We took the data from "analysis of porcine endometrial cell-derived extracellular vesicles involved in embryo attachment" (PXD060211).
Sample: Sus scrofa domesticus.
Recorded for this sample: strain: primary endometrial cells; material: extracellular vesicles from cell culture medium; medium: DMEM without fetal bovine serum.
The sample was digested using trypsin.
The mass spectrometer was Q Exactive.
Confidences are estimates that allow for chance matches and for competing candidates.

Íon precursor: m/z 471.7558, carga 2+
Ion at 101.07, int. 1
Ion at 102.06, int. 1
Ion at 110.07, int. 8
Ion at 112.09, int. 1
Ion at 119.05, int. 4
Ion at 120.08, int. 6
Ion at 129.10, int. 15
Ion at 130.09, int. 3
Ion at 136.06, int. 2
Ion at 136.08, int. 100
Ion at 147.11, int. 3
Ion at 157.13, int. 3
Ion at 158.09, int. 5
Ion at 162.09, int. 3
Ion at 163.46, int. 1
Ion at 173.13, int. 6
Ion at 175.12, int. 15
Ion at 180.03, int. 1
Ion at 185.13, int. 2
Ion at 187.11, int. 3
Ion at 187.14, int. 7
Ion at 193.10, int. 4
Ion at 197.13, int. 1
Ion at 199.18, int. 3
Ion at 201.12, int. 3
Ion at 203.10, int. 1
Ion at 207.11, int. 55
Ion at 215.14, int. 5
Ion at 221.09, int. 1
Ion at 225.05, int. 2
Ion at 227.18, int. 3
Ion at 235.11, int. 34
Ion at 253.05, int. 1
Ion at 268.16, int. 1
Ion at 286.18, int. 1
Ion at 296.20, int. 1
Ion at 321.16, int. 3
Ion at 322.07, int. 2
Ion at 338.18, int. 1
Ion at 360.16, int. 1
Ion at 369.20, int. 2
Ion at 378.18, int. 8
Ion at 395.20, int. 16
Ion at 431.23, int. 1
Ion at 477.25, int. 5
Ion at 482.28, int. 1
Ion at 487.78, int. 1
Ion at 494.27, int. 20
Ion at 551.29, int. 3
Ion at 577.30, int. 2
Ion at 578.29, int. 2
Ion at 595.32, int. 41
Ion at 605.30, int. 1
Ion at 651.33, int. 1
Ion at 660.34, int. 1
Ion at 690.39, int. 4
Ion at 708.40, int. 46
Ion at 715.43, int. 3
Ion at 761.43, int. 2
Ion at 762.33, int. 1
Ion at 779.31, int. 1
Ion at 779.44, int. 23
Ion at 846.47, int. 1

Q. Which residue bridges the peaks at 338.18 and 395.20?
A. The residue matching the gap of 57.02 is glycine (G), residue mass 57.02.

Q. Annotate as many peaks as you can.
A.
136.08	imm Y
207.11	a2
708.40	y6
595.32	y5
235.11	b2
779.44	y7
494.27	y4
395.20	y3
175.12	y1
378.18	y3-NH3
187.14	int LT-CO
173.13	int TV-CO
215.14	int LT
477.25	y4-NH3
158.09	y1-NH3
690.39	y6-H2O
193.10	int GY-CO
321.16	y2-NH3
157.13	int AL-CO
201.12	int TV
761.43	y7-H2O
185.13	int AL
577.30	y5-H2O
578.29	y5-NH3
268.16	int ALT-H2O
221.09	int GY
112.09	imm R-NH3
286.18	int ALT
338.18	y2
197.13	int LT-H2O
431.23	b4-H2O

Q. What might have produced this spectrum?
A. YALTVGYR
P(correct): 0.99
Alternatives: none

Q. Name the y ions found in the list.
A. y1, y2, y3, y4, y5, y6 and y7.